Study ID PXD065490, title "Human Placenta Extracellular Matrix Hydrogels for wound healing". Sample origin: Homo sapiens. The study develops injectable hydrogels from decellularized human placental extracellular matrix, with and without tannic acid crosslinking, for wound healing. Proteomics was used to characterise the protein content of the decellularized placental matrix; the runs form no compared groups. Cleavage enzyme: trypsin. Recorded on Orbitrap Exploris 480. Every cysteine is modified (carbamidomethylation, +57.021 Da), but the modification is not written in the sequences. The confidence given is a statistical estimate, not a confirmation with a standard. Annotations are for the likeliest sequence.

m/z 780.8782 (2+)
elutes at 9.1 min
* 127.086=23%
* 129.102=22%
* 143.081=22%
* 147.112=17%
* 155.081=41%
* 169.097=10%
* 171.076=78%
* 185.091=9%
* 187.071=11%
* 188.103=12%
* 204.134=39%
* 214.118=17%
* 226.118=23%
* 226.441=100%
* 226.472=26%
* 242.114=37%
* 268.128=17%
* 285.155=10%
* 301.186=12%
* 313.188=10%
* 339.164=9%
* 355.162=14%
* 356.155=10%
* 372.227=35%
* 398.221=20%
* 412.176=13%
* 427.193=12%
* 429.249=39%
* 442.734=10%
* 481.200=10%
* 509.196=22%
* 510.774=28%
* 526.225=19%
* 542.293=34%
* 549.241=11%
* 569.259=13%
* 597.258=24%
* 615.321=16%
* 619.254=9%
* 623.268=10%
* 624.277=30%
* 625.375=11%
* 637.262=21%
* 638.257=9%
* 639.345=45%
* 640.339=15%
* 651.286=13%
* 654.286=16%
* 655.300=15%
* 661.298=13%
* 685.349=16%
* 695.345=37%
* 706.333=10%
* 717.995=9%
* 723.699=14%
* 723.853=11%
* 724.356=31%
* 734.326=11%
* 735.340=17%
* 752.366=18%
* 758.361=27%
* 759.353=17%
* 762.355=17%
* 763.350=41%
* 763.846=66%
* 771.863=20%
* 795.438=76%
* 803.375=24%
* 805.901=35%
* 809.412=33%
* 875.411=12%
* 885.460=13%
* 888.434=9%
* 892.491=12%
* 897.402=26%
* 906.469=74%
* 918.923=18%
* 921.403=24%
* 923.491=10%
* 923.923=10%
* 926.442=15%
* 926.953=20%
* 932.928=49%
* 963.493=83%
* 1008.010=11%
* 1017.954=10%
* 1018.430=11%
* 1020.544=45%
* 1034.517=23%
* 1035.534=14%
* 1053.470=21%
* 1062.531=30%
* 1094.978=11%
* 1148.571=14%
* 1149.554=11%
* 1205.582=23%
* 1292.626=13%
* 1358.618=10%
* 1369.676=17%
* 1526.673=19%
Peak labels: b(2) = 155.08, y(2) = 204.13, b(3) = 242.11, b(7) = 624.28, y(14) = 1205.58, a(2) = 127.09, y(12) = 1034.52, y(1)-H2O = 129.10, p-H2O++ = 771.86, y(1) = 147.11, a(3) = 214.12, y(13) = 1148.57, b(10) = 875.41, y(3) = 301.19, b(4) = 356.16
Proposed sequence: PGSNGNPGPPGPSGSPGK, probability 75%
Neutral mass: 1559.742 Da